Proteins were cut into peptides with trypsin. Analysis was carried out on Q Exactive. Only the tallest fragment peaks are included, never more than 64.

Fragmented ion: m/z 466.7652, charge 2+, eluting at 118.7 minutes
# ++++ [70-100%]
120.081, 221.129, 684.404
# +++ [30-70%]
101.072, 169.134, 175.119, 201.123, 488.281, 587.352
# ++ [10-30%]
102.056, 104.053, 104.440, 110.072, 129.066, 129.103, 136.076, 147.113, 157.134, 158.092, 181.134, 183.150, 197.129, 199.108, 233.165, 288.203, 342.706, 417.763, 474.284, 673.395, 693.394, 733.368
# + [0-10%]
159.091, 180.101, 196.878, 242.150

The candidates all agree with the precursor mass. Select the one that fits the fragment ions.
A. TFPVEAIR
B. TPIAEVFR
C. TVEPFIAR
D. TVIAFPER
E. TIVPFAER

A fits best.

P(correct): 0.99
Fragment annotation: 102.056 (imm E), 120.081 (imm F), 158.092 (y1-NH3), 169.134 (internal-PV-CO), 175.119 (y1), 197.129 (internal-PV), 221.129 (a2), 288.203 (y2), 342.706 (y6^2), 488.281 (y4), 587.352 (y5), 684.404 (y6)